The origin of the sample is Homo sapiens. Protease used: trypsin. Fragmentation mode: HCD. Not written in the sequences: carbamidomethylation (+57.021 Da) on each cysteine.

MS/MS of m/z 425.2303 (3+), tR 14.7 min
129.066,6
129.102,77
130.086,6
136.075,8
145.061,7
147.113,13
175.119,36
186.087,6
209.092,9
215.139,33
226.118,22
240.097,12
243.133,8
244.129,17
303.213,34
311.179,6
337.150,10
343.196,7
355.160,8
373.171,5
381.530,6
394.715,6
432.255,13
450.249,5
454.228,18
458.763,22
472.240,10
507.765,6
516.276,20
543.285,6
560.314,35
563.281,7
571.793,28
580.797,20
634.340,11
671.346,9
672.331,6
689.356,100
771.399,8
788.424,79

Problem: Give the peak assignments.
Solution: 175.119 = y1, 303.213 = y2, 432.255 = y3, 560.314 = y4, 689.356 = y5, 788.424 = y6, 394.715 = y6++, 458.763 = y7++, 516.276 = y8++, 580.797 = y9++, 243.133 = b2, 543.285 = y4-NH3, 671.346 = y5-H2O, 672.331 = y5-NH3, 771.399 = y6-NH3, 450.249 = y7-NH3++, 507.765 = y8-NH3++, 571.793 = y9-H2O++, 215.139 = a2, 244.129 = internal DK, 343.196 = internal DKV, 355.160 = internal EDK-H2O, 373.171 = internal EDK, 472.240 = internal EDKV

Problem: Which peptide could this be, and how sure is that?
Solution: LEDKVEQEKR
Assignment confidence: 99%

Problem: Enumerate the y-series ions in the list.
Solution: y1, y2, y3, y4, y5, y6, y7, y8 and y9.

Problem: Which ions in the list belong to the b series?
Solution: b2.

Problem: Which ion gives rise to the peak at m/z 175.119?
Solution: That peak, m/z 175.119, is y1: the last residue (R), charge 1+.

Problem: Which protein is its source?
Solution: GTPase IMAP family member 4 (GIMAP4, Q9NUV9), residues 266 to 275.